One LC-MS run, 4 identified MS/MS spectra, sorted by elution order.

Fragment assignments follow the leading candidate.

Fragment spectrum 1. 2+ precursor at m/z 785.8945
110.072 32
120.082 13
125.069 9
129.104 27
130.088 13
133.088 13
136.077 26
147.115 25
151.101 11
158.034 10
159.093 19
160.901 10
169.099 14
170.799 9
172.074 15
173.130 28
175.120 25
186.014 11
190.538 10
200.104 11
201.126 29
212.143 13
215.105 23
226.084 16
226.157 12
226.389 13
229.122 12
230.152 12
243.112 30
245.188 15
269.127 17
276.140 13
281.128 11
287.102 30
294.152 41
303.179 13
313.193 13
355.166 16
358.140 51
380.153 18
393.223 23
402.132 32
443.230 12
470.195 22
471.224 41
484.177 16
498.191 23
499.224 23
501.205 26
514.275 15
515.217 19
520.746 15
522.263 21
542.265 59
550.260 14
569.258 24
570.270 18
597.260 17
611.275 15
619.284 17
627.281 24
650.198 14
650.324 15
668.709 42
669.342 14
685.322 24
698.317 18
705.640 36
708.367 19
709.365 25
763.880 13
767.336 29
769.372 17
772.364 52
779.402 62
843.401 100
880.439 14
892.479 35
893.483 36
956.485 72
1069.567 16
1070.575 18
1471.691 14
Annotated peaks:
147.115  y1 +K
294.152  y2 +M(+15.99)
393.223  y3 +V
522.263  y4 +E
685.322  y5 +Y
772.364  y6 +S
843.401  y7 +A
956.485  y8 +L
1069.567  y9 +L
215.105  b2 +VD
501.205  b5 +GND
129.104  y1-H2O
130.088  y1-NH3
230.152  y2-CH4SO
276.140  y2-H2O
708.367  y6-CH4SO
779.402  y7-CH4SO
484.177  b5-NH3
597.260  b6-NH3
709.365  b7-H2O
287.102  int. DGN
402.132  int. DGND
136.077  imm Y
1070.575  y9+i
Rank 1: VDGNDLLASYEVM(+15.99)K selected as M+1
Estimated confidence: fairly confident
Matched intensity: 39%

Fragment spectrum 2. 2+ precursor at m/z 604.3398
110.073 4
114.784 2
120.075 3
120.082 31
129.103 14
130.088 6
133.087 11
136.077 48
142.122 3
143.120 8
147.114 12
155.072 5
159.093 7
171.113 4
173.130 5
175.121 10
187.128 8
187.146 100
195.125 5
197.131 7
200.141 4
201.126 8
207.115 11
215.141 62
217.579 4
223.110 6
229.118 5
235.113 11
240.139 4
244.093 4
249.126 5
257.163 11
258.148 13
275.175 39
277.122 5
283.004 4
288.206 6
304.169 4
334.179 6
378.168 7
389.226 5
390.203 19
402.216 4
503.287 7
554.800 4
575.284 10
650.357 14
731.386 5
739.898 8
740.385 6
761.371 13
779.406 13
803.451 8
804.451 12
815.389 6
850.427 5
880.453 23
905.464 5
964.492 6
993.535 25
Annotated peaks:
147.114  y1 +K
275.175  y2 +Q
390.203  y3 +N(+0.98)
503.287  y4 +L
650.357  y5 +F
779.406  y6 +E
880.453  y7 +T
993.535  y8 +I
215.141  b2 +TL
129.103  y1-H2O
130.088  y1-NH3
257.163  y2-H2O
258.148  y2-NH3
197.131  b2-H2O
187.146  a2
244.093  int. N(+0.98)Q
249.126  int. EF-CO
277.122  int. EF
378.168  int. TEF
120.082  imm F
Rank 1: TLITEFLN(+0.98)QK
Estimated confidence: confident
Matched intensity: 59%

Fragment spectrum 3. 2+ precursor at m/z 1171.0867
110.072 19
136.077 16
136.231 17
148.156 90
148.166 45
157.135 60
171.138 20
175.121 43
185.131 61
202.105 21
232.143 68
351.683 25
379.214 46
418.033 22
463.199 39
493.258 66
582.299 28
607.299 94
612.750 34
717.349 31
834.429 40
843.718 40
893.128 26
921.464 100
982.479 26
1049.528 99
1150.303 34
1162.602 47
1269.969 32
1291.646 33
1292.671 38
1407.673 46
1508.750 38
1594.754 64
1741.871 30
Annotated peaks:
175.121  y1 +R
232.143  y2 +G
379.214  y3 +F
493.258  y4 +N
607.299  y5 +N
834.429  y7 +NL
921.464  y8 +S
1049.528  y9 +Q
1162.602  y10 +L
1291.646  y11 +E
1594.754  y14 +STD
185.131  b2 +AI
582.299  b6-NH3
157.135  a2
463.199  int. SNNF
Rank 1: AIVSNNFSTDELQSNLNNFGR selected as M+1
Estimated confidence: confident
Matched intensity: 58%

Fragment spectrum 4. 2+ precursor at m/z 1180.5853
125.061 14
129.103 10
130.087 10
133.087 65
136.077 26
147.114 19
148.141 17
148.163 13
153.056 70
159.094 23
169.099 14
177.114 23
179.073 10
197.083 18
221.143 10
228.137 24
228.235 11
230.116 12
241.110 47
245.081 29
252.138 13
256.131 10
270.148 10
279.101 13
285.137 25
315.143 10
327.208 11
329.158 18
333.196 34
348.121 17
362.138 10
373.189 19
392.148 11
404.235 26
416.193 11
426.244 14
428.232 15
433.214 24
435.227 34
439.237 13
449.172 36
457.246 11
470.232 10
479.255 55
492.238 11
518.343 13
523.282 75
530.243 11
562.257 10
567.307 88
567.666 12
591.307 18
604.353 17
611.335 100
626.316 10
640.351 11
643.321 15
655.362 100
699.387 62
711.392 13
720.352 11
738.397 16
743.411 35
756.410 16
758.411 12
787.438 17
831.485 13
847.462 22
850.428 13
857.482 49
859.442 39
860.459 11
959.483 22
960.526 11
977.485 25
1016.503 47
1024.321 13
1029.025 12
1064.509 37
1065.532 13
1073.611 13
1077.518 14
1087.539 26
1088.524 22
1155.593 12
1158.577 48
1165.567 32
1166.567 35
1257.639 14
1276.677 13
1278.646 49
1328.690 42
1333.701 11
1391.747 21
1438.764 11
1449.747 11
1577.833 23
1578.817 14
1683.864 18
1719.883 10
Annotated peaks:
147.114  y1 +K
492.238  y4 +SEE
591.307  y5 +V
720.352  y6 +E
959.483  y9 +PAA
1016.503  y10 +G
1087.539  y11 +A
1158.577  y12 +A
1257.639  y13 +V
1328.690  y14 +A
245.081  b2 +DE
392.148  b3 +F
449.172  b4 +G
562.257  b5 +I
129.103  y1-H2O
130.087  y1-NH3
Rank 1: DEFGIDPSAVAVAAGPAAEVSEEK selected as M+1
Estimated confidence: confident
Matched intensity: 16%

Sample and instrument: Proteins were cut into peptides with trypsin. MS2 spectra: HCD, acquired on Orbitrap Fusion.